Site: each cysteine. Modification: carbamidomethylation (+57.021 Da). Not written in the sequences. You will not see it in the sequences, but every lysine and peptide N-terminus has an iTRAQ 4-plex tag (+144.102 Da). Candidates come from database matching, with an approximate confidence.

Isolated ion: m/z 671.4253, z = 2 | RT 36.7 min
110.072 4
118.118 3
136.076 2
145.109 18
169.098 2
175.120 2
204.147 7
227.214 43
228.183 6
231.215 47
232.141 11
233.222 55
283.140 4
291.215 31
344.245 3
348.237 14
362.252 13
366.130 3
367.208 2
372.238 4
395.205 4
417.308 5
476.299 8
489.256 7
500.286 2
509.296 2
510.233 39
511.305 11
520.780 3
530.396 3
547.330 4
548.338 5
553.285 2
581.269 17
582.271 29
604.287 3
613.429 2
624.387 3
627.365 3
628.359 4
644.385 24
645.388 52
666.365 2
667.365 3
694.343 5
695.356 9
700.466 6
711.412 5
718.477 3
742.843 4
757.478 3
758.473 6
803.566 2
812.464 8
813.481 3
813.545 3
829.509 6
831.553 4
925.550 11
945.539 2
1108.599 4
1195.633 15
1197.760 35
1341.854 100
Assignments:
136.076	immonium Y
145.109	whole tag
291.215	y1
348.237	y2
417.308	b1
511.305	y3
530.396	b2
613.429	b3-H2O
624.387	y4
700.466	b4-H2O
711.412	y5
718.477	b4
803.566	a5
812.464	y6
813.545	b5-H2O
831.553	b5
925.550	y7
1341.854	precursor
Proposed peptide: KITSLYGK
Confidence: 0.90
Modified residues: only the fixed ones | Explained intensity: 31% | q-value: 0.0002 | Observed mass: 1340.836 Da | Order not shown by the fragments: none

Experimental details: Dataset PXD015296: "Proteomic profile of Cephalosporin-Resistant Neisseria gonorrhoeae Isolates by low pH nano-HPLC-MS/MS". The sample is from Neisseria gonorrhoeae. The sample: material: cells; medium: GC agar; time: 20 h growth; extract: whole-cell lysate, tryptic peptides; itraq channels: reference strain ATCC 49226 (114) and three cephalosporin-resistant clinical isolates (115, 116, 117). Peptides were generated by digestion with trypsin. Spectrometer: Q Exactive.